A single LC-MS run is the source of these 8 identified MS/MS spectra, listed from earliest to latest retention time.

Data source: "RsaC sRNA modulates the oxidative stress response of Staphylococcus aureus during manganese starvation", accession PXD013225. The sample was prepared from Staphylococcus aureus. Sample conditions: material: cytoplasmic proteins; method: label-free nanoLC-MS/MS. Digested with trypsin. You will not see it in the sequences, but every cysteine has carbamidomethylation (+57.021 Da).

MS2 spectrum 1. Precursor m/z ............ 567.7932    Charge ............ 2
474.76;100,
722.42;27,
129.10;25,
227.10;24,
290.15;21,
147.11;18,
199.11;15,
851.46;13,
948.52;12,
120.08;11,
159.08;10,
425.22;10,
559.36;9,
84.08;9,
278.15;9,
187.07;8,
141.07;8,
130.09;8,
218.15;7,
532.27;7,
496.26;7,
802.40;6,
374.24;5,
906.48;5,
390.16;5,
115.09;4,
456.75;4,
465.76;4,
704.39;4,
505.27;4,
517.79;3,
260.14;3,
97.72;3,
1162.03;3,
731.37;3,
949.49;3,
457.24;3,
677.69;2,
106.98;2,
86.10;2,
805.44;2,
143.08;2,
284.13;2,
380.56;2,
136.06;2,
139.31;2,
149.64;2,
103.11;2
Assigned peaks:
mz,ion
147.11,y1 +K
218.15,y2 +A
374.24,y4 +GV
559.36,y6 +GK
722.42,y7 +Y
851.46,y8 +E
948.52,y9 +P
474.76,y9++
532.27,y10++ +D
187.07,b2 +AD
284.13,b3 +P
129.10,y1-H2O
130.09,y1-NH3
465.76,y9-H2O++
159.08,a2
199.11,int(PE-CO)
227.10,int(PE)
390.16,int(PEY)
84.08,K-NH3 immonium
Peptide: ADPEYGKGVAK
Conf.: firm
Intensity explained: 69%

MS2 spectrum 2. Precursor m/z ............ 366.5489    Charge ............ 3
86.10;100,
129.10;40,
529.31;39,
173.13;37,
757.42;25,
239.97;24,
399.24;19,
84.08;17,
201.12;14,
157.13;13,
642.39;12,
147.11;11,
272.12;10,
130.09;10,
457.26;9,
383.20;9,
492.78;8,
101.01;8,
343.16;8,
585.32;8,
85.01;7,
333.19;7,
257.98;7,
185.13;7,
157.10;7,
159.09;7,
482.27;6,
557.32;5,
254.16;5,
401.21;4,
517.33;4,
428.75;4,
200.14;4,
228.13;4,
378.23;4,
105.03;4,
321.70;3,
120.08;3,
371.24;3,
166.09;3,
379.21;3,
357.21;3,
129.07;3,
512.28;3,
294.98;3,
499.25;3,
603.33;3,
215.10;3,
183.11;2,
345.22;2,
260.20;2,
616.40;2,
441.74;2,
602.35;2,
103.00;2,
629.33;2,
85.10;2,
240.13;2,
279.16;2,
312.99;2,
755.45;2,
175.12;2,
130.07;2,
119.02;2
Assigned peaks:
mz,ion
147.11,y1 +K
529.31,y4 +PRE
642.39,y5 +I
321.70,y5++
757.42,y6 +D
379.21,y6++
428.75,y7++ +V
457.26,y8++ +G
492.78,y9++ +A
185.13,b2 +IA
129.10,y1-H2O
130.09,y1-NH3
512.28,y4-NH3
157.13,a2
129.07,int(AG)
157.10,int(GV)
215.10,int(VD)
228.13,int(AGV)
254.16,int(PR)
272.12,int(GVD)
343.16,int(AGVD)
383.20,int(PRE)
482.27,int(DIPR)
84.08,K-NH3 immonium
86.10,L/I immonium
Peptide: IAGVDIPREK
Conf.: firm
Intensity explained: 62%; Source protein: Small ribosomal subunit protein uS13 (rpsM, P66387)

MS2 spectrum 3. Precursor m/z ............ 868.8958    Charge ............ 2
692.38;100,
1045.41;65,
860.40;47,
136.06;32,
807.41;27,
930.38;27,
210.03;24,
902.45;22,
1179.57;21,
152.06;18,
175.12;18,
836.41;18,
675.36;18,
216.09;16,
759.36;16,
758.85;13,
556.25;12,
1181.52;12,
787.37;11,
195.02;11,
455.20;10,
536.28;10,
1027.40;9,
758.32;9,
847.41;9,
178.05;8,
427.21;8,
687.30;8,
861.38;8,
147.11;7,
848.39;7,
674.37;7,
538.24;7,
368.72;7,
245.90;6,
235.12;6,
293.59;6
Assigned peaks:
mz,ion
175.12,y1 +R
692.38,y5
807.41,y6 +D
1181.52,y10
758.85,y13++ +PHT
787.37,y14++ +G
455.20,b4
556.25,b5 +T
687.30,b6 +M
758.32,b7 +A
930.38,b9 +GD
1045.41,b10 +D
674.37,y5-H2O
675.36,y5-NH3
538.24,b5-H2O
1027.40,b10-H2O
427.21,a4
860.40,prec-NH3++
235.12,int(PH)
Peptide: YGPHTMAGDDPTRYR
Conf.: firm
Intensity explained: 63%; Source protein: Pyruvate dehydrogenase E1 component subunit alpha (pdhA, P60089)

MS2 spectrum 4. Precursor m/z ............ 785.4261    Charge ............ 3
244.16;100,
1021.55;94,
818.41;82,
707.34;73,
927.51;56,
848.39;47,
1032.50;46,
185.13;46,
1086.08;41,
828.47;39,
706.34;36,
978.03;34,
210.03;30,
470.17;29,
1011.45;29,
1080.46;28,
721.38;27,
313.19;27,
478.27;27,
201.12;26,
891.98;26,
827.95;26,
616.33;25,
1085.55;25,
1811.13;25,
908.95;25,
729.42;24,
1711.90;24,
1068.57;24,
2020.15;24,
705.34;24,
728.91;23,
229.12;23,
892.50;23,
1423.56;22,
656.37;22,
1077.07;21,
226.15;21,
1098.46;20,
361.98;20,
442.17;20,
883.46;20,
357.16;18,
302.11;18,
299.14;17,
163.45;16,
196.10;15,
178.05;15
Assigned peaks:
mz,ion
244.16,y2 +PK
616.33,y6
729.42,y7 +L
656.37,y12++
827.95,y15++ +TLE
891.98,y16++ +Q
927.51,y17++ +A
978.03,y18++ +T
1021.55,y19++ +S
185.13,b2 +AL
313.19,b3 +Q
226.15,y2-H2O
883.46,y16-NH3++
1077.07,y20-NH3++
Peptide: ALQSTAQTLENRVNVLGVSEPK
Conf.: good
Intensity explained: 35%
Further peaks fit a co-eluting peptide: NRGYDIEYSQVDVPDQPSFK (3+), giving y4 478.27, b7 848.39, b8 1011.45, y9 1032.50

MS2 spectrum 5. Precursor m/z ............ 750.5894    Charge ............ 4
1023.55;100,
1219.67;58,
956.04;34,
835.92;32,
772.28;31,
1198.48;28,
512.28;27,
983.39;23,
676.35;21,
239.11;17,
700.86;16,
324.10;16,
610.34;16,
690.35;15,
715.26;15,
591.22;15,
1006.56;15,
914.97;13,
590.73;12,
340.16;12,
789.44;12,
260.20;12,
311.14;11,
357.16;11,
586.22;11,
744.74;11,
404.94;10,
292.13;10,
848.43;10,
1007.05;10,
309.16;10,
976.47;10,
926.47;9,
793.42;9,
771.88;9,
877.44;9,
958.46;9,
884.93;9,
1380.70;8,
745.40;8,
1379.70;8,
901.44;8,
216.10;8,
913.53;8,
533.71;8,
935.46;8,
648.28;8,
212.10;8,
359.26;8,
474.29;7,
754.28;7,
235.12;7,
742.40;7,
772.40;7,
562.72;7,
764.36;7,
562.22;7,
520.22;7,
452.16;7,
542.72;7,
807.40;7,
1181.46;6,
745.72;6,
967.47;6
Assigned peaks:
mz,ion
260.20,y2 +LK
359.26,y3 +V
474.29,y4 +D
676.35,y6 +SD
789.44,y7 +I
1023.55,y9 +PH
512.28,y9++
1219.67,y11 +PV
610.34,y11++
1379.70,y12 +C
690.35,y12++
771.88,y13++ +Y
807.40,y14++ +A
835.92,y15++ +G
901.44,y16++ +M
958.46,y18++ +GG
586.22,b5
715.26,b6 +E
772.28,b7 +G
983.39,b9 +PN
542.72,b10++ +T
1198.48,b12 +GG
772.40,y7-NH3
754.28,b7-H2O
533.71,b10-H2O++
562.22,b11-H2O++
562.72,b11-NH3++
1181.46,b12-NH3
590.73,b12-H2O++
591.22,b12-NH3++
212.10,int(PN)
216.10,int(NT)
235.12,int(PH)
292.13,int(GAY)
324.10,int(YC)
357.16,int(CPV)
452.16,int(GAYC)
1380.70,y12 13C
Peptide: AFDHDEGPNTGGMGAYCPVPHISDDVLK
Conf.: firm
Intensity explained: 68%; Source protein: Phosphoribosylamine--glycine ligase (purD, P65895)

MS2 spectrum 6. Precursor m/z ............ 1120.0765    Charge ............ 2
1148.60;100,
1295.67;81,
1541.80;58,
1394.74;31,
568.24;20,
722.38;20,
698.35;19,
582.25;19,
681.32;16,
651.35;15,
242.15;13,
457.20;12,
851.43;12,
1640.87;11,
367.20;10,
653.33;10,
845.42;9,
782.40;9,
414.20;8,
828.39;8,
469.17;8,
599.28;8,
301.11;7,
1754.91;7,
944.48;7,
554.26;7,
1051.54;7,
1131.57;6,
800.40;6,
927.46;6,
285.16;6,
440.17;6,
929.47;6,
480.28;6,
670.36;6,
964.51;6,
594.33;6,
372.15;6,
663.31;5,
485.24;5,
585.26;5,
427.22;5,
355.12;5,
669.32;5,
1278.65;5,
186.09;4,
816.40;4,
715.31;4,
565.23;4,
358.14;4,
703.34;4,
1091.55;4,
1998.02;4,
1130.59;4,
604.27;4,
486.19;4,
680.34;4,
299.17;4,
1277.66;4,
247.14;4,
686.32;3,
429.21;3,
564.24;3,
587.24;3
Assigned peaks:
mz,ion
367.20,y3 +GYK
480.28,y4 +I
594.33,y5 +N
651.35,y6 +G
722.38,y7 +A
851.43,y8 +E
964.51,y9 +L
1051.54,y10 +S
1148.60,y11 +P
1295.67,y12 +F
1394.74,y13 +V
1541.80,y14 +F
1640.87,y15 +V
1754.91,y16 +N
242.15,b2 +LQ
299.17,b3 +G
414.20,b4 +D
485.24,b5 +A
599.28,b6 +N
698.35,b7 +V
845.42,b8 +F
944.48,b9 +V
1091.55,b10 +F
1130.59,y11-H2O
1131.57,y11-NH3
1277.66,y12-H2O
1278.65,y12-NH3
582.25,b6-NH3
680.34,b7-H2O
681.32,b7-NH3
828.39,b8-NH3
927.46,b9-NH3
186.09,int(QG)
247.14,int(VF)
285.16,int(ANV)
301.11,int(QGD)
358.14,int(GDAN)
372.15,int(QGDA)
427.22,int(PSLE)
Peptide: LQGDANVFVFPSLEAGNIGYK
Conf.: good
Not ruled out: IQGDANVFVFPSLEAGNIGYK (speculative)
The sequence fits with Ile and with Leu.
Intensity explained: 79%; Source protein: Phosphate acetyltransferase (pta, P65862)

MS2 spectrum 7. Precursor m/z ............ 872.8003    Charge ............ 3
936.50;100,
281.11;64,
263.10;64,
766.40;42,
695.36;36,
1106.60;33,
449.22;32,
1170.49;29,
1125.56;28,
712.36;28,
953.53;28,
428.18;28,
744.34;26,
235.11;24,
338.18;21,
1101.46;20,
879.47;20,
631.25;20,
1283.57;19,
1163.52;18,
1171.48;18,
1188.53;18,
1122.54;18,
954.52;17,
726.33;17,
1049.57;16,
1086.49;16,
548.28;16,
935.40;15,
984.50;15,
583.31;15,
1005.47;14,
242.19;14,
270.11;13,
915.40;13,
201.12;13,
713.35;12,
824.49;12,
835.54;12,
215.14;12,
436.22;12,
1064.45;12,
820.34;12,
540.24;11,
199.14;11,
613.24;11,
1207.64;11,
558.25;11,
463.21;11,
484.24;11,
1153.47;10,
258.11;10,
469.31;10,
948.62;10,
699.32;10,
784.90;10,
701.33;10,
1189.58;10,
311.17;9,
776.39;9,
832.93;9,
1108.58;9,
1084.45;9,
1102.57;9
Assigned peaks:
mz,ion
449.22,y4
548.28,y5 +V
695.36,y6 +F
766.40,y7 +A
879.47,y8 +L
936.50,y9 +G
1049.57,y10 +I
1106.60,y11 +G
1207.64,y12 +T
242.19,b2 +IK
824.49,b8
953.53,b9 +E
201.12,y2-NH3
1102.57,y22-NH3++
270.11,int(PGD)
484.24,int(PGDTI)
558.25,int(PTSGNT)
583.31,int(PGDTIV)
Peptide: IKPGDTIVEPTSGNTGIGLAFVCAAK
Conf.: good
Intensity explained: 35%; Source protein: Cysteine synthase (cysK, P63870)

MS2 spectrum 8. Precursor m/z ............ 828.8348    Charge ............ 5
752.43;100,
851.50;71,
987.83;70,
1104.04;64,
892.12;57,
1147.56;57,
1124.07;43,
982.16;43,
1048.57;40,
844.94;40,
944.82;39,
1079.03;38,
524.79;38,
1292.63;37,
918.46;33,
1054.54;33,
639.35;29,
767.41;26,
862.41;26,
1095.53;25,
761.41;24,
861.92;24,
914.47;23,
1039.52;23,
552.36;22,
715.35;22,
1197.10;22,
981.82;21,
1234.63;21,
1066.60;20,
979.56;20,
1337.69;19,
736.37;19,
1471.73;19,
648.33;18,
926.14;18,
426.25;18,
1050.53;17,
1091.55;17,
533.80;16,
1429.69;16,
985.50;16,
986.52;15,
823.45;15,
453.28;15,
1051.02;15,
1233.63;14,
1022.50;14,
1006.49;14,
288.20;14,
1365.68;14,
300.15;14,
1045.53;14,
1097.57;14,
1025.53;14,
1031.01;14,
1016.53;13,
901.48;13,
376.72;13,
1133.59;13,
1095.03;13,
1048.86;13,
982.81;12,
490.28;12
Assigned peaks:
mz,ion
648.33,y6
761.41,y7 +L
1292.63,y12
1429.69,y13 +H
715.35,y13++
1050.53,y20++
1079.03,y21++ +G
1147.56,y22++ +H
1197.10,y23++ +V
1337.69,y26++ +PAL
892.12,y26+++
944.82,y28+++ +GT
987.83,y29+++ +E
1025.53,y30+++ +I
1054.54,y31+++ +S
300.15,b3 +DAI
639.35,b6 +KPN
752.43,b7 +L
376.72,b7++
851.50,b8 +V
426.25,b8++
979.56,b9 +Q
490.28,b9++
1066.60,b10 +S
533.80,b10++
1048.57,b10-H2O
524.79,b10-H2O++
453.28,int(IKPN)
Peptide: DAIKPNLVQSIEGTPALVHGGPFANIAHGCNSILATETAR
Conf.: good
Intensity explained: 54%; Source protein: Formate--tetrahydrofolate ligase (fhs, Q99TD2)
Further peaks fit a co-eluting peptide: GNAQVVNAYVPLSEMFGYATSLR (3+), giving y2 288.20, y7 767.41, y8 914.47, b10 1016.53, y13 1471.73